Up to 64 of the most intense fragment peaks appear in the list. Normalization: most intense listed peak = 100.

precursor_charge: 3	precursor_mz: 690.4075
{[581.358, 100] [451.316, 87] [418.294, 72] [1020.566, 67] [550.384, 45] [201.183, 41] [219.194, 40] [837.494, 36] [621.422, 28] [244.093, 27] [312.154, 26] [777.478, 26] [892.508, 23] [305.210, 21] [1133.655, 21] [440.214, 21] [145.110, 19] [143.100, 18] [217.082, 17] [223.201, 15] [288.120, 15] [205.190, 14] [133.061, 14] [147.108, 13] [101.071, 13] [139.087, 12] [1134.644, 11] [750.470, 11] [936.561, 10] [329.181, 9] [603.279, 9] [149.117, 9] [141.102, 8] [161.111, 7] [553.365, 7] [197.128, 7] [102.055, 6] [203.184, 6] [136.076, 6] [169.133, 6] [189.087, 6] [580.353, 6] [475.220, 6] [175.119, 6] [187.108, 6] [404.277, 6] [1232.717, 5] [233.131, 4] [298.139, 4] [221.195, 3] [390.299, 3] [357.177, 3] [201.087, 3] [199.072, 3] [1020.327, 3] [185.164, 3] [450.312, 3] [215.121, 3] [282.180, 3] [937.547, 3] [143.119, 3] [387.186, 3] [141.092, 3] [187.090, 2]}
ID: (itraq8)-IYPVDQLVSEAVK(itraq8)
Certainty: near certain, 99%
PTMs: an iTRAQ 8-plex tag on the N-terminus and an iTRAQ 8-plex tag on K13
Chemical formula: C81[13C]14H157N21[15N]2O27
Cleavages seen: 11 of 12
Source protein: Enoyl-CoA hydratase, mitochondrial (A0A3Q1EFF0)
Location: 213-225
Stretches of unproven order: P3-V4
Annotated peaks: 451.32 y1 | 550.38 y2 | 621.42 y3 | 750.47 y4 | 837.49 y5 | 936.56 y6 | 418.29 b1 | 581.36 b2 | 777.48 b4 | 892.51 b5 | 1020.57 b6 | 1133.66 b7 | 1232.72 b8 | 580.35 y8-H2O^2 | 390.30 a1 | 553.37 a2 | 169.13 internal PV-CO | 187.11 internal VS | 189.09 internal SE-CO | 197.13 internal PV | 199.07 internal SE-H2O | 201.09 internal EA | 217.08 internal SE | 244.09 internal DQ | 288.12 internal SEA | 312.15 internal PVD | 357.18 internal DQL | 387.19 internal VSEA | 440.21 internal PVDQ | 475.22 internal YPVD | 101.07 imm Q | 102.06 imm E | 136.08 imm Y | 305.21 tag ion

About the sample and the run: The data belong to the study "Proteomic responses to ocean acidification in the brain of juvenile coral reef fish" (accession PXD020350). The biological material was derived from Acanthochromis polyacanthus. Sample conditions: material: whole brain; time: juvenile, 5 weeks old; extract: protein, tryptic peptides, SCX fractionated; mixed channels: control and elevated CO2 (short-term, long-term, inter-generational) for sensitive and tolerant parental phenotypes. Digest: trypsin. Mass spectrometer: Q Exactive HF.